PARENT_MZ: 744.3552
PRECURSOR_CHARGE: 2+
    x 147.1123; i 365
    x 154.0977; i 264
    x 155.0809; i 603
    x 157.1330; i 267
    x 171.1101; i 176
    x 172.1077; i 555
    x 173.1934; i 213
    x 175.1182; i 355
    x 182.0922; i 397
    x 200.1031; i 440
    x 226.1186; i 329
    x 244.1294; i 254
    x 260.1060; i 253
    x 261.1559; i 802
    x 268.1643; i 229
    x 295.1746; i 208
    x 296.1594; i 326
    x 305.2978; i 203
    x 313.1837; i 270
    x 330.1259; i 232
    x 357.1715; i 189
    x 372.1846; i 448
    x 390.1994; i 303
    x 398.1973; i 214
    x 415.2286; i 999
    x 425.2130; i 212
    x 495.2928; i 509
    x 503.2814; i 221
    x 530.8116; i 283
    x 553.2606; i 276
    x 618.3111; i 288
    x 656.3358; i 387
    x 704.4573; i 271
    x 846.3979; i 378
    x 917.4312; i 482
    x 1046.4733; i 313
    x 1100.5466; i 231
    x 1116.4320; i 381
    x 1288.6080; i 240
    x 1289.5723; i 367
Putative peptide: QALEEANNDLENK
Chance of being right: 99%
Runners-up: none
Elemental formula: C60H98N18O26 | Theoretical neutral mass: 1486.6900 Da | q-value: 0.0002 | Protein match: Keratin, type I cytoskeletal 9 (KRT9, P35527) | Protein positions: 172-184 | Specificity: one end was not made by the enzyme | Residues the ladder does not order: Q1-A2
Labelled peaks: 147.1123 = y1, 172.1077 = a2, 182.0922 = b2-H2O, 200.1031 = b2, 244.1294 = y2-NH3, 261.1559 = y2, 295.1746 = b3-H2O, 296.1594 = b3-NH3, 313.1837 = b3, 372.1846 = y3-H2O, 390.1994 = y3, 503.2814 = y4, 553.2606 = b5-H2O, 618.3111 = y5, 846.3979 = y7, 917.4312 = y8, 1046.4733 = y9, 1288.6080 = y11

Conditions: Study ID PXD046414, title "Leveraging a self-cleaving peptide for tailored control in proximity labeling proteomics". Sample source (organism): Homo sapiens. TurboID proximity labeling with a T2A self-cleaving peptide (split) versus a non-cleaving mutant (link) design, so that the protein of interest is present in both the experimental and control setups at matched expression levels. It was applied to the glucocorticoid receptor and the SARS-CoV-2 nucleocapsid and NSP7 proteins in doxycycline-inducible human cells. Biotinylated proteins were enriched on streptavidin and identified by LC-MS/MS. Recorded for this sample: material: cells; extract: streptavidin pull-down of biotinylated proteins. The protein sample was treated with trypsin for digestion. Source instrument: Q Exactive HF. The software merged each recognised isotope cluster into one peak at charge 1.